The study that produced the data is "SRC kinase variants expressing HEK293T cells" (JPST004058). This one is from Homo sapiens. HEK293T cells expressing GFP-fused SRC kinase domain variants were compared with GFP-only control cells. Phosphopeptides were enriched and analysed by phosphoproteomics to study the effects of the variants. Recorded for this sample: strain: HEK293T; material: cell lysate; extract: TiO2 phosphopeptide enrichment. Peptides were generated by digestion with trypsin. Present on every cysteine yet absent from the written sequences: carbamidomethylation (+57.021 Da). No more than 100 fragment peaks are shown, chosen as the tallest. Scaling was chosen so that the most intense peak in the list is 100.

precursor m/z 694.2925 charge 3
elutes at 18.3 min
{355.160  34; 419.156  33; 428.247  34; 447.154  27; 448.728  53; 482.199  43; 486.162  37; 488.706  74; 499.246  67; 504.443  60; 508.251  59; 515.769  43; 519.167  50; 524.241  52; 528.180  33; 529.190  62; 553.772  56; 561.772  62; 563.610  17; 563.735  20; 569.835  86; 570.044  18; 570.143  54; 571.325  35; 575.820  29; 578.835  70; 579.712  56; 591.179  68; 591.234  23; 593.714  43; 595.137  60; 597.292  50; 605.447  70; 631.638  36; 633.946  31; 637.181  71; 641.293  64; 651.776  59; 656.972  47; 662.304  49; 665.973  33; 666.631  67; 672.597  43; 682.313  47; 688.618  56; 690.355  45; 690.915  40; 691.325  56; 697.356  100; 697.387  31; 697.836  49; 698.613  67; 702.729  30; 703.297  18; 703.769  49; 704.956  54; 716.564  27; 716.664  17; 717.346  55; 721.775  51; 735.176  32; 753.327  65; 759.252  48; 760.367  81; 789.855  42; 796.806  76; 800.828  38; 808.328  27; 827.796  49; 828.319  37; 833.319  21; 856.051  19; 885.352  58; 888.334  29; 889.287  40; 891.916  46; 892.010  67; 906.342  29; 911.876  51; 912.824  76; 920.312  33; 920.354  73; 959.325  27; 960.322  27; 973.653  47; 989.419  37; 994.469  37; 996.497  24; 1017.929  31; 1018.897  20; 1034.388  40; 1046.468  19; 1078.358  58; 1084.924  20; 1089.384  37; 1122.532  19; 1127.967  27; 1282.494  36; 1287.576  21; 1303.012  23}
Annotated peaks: 428.247 -> b4, 528.180 -> y4, 561.772 -> b11++, 579.712 -> y10++, 597.292 -> b12++, 688.618 -> precursor-NH3+++, 697.356 -> b7, 759.252 -> y6, 920.354 -> y17++, 959.325 -> y8, 960.322 -> y8 isotope, 989.419 -> y9-H3PO4, 994.469 -> b10, 1122.532 -> b11
Sequences that fit:
* IKADPDGPEAQAEACS[Phospho]GER 90%
PTMs: phosphorylation on S16; Monoisotopic mass: 2079.8569 Da; Precursor error: -0.6 ppm; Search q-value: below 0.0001; Protein match: H/ACA ribonucleoprotein complex subunit 2 (NHP2, Q9NX24); Species: Homo sapiens; Observed mass: 2079.856 Da; Order taken from the database: I1-K2, A3-D4, P5-G7, P8-E9, A14-C15, S16-R19